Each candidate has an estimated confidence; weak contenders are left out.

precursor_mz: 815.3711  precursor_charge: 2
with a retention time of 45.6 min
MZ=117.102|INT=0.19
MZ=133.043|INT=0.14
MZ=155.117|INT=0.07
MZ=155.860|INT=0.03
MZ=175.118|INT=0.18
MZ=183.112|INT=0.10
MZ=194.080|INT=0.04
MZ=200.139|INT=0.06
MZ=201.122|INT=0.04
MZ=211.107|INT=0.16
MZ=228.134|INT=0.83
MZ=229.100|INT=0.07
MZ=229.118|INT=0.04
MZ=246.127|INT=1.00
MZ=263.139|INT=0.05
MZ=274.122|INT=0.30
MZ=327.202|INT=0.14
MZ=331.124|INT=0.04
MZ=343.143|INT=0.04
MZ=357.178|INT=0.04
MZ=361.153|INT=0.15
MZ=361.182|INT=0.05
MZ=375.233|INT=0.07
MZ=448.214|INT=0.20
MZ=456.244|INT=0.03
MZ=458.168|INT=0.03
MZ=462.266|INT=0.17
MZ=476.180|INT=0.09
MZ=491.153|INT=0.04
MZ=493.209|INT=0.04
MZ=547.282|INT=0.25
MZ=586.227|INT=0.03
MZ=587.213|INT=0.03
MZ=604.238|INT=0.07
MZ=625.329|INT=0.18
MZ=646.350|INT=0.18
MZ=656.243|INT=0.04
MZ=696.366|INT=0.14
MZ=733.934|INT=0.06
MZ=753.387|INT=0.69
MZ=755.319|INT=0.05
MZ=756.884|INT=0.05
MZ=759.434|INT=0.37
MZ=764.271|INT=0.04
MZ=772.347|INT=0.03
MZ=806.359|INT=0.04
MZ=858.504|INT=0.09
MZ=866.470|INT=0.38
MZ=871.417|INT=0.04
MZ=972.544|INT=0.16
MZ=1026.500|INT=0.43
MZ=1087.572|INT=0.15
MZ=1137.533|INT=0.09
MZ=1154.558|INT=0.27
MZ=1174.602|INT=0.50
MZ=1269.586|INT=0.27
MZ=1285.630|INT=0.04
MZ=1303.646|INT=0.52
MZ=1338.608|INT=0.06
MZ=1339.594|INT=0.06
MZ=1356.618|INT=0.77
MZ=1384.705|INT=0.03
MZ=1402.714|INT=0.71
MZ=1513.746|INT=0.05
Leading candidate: C(+57.02)LSDQC(+57.02)LGAYSSIR (0.99)
Precursor mass error: -0.6 ppm
Bonds covered: 11 of 13
Observed mass: 1628.728 Da
Order not fixed by the main ion series: C1-L2, S12-I13
Peak assignments:
MZ=117.102|INT=0.19 [?]
MZ=133.043|INT=0.14 [a1+]
MZ=155.117|INT=0.07 [?]
MZ=155.860|INT=0.03 [?]
MZ=175.118|INT=0.18 [y1+]
MZ=183.112|INT=0.10 [LS-H2O internal]
MZ=194.080|INT=0.04 [?]
MZ=200.139|INT=0.06 [?]
MZ=201.122|INT=0.04 [LS internal]
MZ=211.107|INT=0.16 [?]
MZ=228.134|INT=0.83 [?]
MZ=229.100|INT=0.07 [?]
MZ=229.118|INT=0.04 [?]
MZ=246.127|INT=1.00 [a2+]
MZ=263.139|INT=0.05 [?]
MZ=274.122|INT=0.30 [b2+]
MZ=327.202|INT=0.14 [?]
MZ=331.124|INT=0.04 [SDQ internal]
MZ=343.143|INT=0.04 [b3-H2O+]
MZ=357.178|INT=0.04 [?]
MZ=361.153|INT=0.15 [b3+]
MZ=361.182|INT=0.05 [?]
MZ=375.233|INT=0.07 [y3+]
MZ=448.214|INT=0.20 [?]
MZ=456.244|INT=0.03 [?]
MZ=458.168|INT=0.03 [b4-H2O+]
MZ=462.266|INT=0.17 [y4+]
MZ=476.180|INT=0.09 [b4+]
MZ=491.153|INT=0.04 [SDQC(+57.02) internal]
MZ=493.209|INT=0.04 [?]
MZ=547.282|INT=0.25 [?]
MZ=586.227|INT=0.03 [b5-H2O+]
MZ=587.213|INT=0.03 [b5-NH3+]
MZ=604.238|INT=0.07 [b5+]
MZ=625.329|INT=0.18 [y5+]
MZ=646.350|INT=0.18 [?]
MZ=656.243|INT=0.04 [?]
MZ=696.366|INT=0.14 [y6+]
MZ=733.934|INT=0.06 [?]
MZ=753.387|INT=0.69 [y7+]
MZ=755.319|INT=0.05 [?]
MZ=756.884|INT=0.05 [?]
MZ=759.434|INT=0.37 [?]
MZ=764.271|INT=0.04 [b6+]
MZ=772.347|INT=0.03 [?]
MZ=806.359|INT=0.04 [parent-H2O++]
MZ=858.504|INT=0.09 [?]
MZ=866.470|INT=0.38 [y8+]
MZ=871.417|INT=0.04 [?]
MZ=972.544|INT=0.16 [?]
MZ=1026.500|INT=0.43 [y9+]
MZ=1087.572|INT=0.15 [?]
MZ=1137.533|INT=0.09 [y10-NH3+]
MZ=1154.558|INT=0.27 [y10+]
MZ=1174.602|INT=0.50 [?]
MZ=1269.586|INT=0.27 [y11+]
MZ=1285.630|INT=0.04 [?]
MZ=1303.646|INT=0.52 [?]
MZ=1338.608|INT=0.06 [y12-H2O+]
MZ=1339.594|INT=0.06 [y12-NH3+]
MZ=1356.618|INT=0.77 [y12+]
MZ=1384.705|INT=0.03 [?]
MZ=1402.714|INT=0.71 [?]
MZ=1513.746|INT=0.05 [?]
Probably co-isolated: VQVESDNVLVVSGER [z=2] - 228.134 b2+ | 327.202 b3+ | 361.182 y3+ | 448.214 y4+ | 456.244 b4+ | 547.282 y5+ | 646.350 y6+ | 759.434 y7+ | 772.347 b7+ | 858.504 y8+ | 871.417 b8+ | 972.544 y9+ | 1087.572 y10+ | 1174.602 y11+ | 1303.646 y12+ | 1402.714 y13+

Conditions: Sample details: organism: Brassica napus; material: rapeseed protein isolate; extract: alkaline extraction, acid precipitation, soluble at pH 7.2, ultrafiltration 3 kDa. The enzyme used for digestion was trypsin. Data were collected with HCD fragmentation on Orbitrap Exploris 480.